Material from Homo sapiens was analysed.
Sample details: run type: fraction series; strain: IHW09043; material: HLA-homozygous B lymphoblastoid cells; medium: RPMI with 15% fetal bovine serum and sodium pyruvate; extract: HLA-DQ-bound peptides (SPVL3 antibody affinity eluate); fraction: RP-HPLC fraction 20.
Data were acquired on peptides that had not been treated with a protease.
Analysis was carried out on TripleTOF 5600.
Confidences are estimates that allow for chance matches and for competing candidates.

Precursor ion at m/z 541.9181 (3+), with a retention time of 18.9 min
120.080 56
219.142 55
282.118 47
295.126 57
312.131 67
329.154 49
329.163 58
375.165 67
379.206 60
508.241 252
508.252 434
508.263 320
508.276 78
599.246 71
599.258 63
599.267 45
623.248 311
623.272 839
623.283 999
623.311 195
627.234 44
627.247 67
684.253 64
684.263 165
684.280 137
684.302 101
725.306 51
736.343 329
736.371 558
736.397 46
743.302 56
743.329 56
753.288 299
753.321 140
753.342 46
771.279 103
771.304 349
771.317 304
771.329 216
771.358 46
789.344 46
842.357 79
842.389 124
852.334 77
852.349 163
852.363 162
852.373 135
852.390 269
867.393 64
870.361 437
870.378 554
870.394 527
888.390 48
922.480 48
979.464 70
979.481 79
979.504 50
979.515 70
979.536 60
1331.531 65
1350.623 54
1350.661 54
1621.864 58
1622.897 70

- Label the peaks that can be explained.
  y_5 (623.283), y_6 (736.371), b_9-H2O (870.378), y_4 (508.252), b_8-H2O (771.304), b_7-H2O (684.280), y_9 (979.481), b_6-H2O (627.247), y_2 (295.126), imm(F) (120.080), y_12 (1350.661), y_8 (922.480), b_9 (888.390)

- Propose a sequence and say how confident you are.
  EGSFSHGSVIDGRFE
Chance of being right: 99%
Also possible: n/a

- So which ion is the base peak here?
  m/z 623.283: y_5, the last 5 residues (DGRFE), charge 1+.